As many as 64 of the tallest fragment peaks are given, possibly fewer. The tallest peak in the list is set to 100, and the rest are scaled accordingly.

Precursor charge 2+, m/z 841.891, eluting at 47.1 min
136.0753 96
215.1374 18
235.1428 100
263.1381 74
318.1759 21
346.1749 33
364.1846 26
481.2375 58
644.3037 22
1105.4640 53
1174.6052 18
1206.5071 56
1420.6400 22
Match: VYTLTTDNMYYGNK [almost certain]
Mods: none; Calculated monoisotopic mass: 1681.7658 Da; Intensity explained: 97%; Backbone bonds with an ion: 7 of 13; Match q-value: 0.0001; From protein: Protein CFT1 (CFT1, Q06632); Residues: 913-926; Neutral mass: 1681.767 Da
Fragment annotation: 235.1428 a2 | 136.0753 imm Y | 263.1381 b2 | 481.2375 y4 | 1206.5071 y10 | 1105.4640 y9 | 346.1749 b3-H2O | 364.1846 b3 | 1420.6400 y12 | 644.3037 y5 | 318.1759 y3 | 215.1374 internal TL

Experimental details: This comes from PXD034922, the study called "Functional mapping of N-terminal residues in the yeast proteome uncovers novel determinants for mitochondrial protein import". The sample was prepared from Saccharomyces cerevisiae. Recorded for this sample: strain: BY4741; material: cells; genotype: NAT3-protein A tagged; treatment: bait Nat3p (NatB); extract: IgG affinity purification of translating ribosomes (sel-TRAP). Enzyme: trypsin. Note that the data were acquired on Q Exactive with HCD fragmentation.